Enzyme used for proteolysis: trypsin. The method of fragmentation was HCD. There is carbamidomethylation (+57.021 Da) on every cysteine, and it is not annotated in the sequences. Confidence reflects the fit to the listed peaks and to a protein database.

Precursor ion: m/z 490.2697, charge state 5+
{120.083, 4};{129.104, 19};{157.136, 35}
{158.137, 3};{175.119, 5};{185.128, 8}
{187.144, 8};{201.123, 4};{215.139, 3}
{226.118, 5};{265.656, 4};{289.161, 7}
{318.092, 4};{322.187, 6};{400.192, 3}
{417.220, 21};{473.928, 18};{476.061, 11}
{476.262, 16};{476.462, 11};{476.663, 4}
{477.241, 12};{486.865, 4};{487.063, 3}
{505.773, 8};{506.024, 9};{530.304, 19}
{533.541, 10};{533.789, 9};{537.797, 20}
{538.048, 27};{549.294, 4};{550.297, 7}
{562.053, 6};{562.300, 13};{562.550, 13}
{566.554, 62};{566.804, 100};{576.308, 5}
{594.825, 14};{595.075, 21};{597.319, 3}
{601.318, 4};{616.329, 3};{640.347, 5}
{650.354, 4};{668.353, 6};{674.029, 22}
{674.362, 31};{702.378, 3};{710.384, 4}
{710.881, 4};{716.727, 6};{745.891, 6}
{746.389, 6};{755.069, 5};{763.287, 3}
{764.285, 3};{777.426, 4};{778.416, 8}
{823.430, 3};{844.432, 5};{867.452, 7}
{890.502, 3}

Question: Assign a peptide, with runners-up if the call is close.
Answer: ALDKAFRPELREEFSKLQNR, confident

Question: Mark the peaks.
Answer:
120.083,immonium F
157.136,a2
158.137,a2 isotope
175.119,y1
185.128,b2
265.656,y4^2
289.161,y2
400.192,y3-NH3
417.220,y3
473.928,y11^3
476.061,y19^5
476.262,b12^3
486.865,p-NH3^5
487.063,p-NH3^5 isotope
505.773,b9-H2O^2
530.304,y4
549.294,y13^3
597.319,b15^3
650.354,y15^3
674.029,y16^3
674.362,y16^3 isotope
710.384,y11^2
710.881,y11^2 isotope
716.727,y17^3
755.069,y18^3
778.416,b13^2
823.430,y13^2